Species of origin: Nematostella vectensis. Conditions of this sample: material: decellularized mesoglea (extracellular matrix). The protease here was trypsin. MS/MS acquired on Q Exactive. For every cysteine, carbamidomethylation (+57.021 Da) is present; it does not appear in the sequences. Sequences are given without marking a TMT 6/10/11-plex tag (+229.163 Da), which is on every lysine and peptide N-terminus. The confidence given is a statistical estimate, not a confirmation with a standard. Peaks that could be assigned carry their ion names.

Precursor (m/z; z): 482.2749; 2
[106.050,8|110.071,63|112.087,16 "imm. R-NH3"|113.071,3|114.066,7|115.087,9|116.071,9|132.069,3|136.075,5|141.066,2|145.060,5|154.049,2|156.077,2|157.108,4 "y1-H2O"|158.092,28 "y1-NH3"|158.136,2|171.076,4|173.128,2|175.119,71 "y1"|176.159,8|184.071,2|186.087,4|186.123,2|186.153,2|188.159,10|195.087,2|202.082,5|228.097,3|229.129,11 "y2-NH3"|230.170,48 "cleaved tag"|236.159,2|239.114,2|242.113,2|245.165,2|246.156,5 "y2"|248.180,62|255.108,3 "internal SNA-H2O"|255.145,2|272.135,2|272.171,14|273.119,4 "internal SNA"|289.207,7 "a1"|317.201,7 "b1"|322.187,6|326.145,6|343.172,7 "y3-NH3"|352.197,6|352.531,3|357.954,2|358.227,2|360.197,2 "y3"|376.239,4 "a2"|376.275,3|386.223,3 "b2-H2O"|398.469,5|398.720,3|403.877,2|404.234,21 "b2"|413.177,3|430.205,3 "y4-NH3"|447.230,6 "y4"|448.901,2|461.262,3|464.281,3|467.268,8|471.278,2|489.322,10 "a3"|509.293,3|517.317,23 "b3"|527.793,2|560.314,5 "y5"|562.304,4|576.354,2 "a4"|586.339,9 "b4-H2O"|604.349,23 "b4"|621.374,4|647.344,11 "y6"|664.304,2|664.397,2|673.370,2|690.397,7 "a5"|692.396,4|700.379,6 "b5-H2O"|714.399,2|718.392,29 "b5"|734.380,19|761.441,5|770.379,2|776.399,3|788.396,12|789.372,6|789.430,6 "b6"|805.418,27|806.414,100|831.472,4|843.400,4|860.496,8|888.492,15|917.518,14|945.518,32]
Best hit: SSISNAR
Estimated probability: 0.99
Modifications: only the fixed ones; Molecular formula: C36[13C]4H71N12[15N]O14; Calculated monoisotopic mass: 962.5348 Da; Bonds covered: 6 of 6; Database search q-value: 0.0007; From protein: Uncharacterized protein (NEMVEDRAFT_v1g221287, A7T2A4); Position in protein: 666-672; Taxon: Nematostella vectensis; Neutral mass: 962.535 Da; Stretches of unproven order: none